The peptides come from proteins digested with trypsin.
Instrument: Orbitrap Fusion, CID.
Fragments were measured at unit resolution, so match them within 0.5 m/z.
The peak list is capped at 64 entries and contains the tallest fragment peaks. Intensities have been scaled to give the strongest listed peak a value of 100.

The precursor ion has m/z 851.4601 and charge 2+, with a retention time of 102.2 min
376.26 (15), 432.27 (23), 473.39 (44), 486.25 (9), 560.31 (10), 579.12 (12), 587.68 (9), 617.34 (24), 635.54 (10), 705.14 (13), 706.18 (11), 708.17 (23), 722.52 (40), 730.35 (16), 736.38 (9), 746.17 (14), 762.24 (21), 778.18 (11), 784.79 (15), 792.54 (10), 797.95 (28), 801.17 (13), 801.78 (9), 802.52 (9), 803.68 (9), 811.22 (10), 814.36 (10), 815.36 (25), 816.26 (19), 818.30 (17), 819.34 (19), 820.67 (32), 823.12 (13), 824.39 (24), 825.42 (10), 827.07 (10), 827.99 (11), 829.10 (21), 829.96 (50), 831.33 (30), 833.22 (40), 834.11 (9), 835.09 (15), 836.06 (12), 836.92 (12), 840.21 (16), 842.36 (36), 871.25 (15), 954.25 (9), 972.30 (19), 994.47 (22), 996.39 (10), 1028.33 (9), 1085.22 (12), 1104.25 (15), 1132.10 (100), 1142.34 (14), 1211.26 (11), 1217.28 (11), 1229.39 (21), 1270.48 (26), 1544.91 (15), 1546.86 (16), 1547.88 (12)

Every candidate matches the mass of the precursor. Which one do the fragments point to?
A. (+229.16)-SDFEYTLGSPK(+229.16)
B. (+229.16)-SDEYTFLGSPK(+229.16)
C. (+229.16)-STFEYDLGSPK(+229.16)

Result: A, (+229.16)-SDFEYTLGSPK(+229.16).

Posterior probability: 99%
Fragment annotation:
* 376.26 = y1
* 473.39 = y2
* 560.31 = y3
* 617.34 = y4
* 730.35 = y5
* 831.33 = y6
* 994.47 = y7
* 1270.48 = y9
* 432.27 = b2
* 579.12 = b3
* 708.17 = b4
* 871.25 = b5
* 972.30 = b6
* 1085.22 = b7
* 1142.34 = b8
* 1229.39 = b9
* 814.36 = y6-NH3
* 954.25 = b6-H2O
* 842.36 = prec-H2O^2+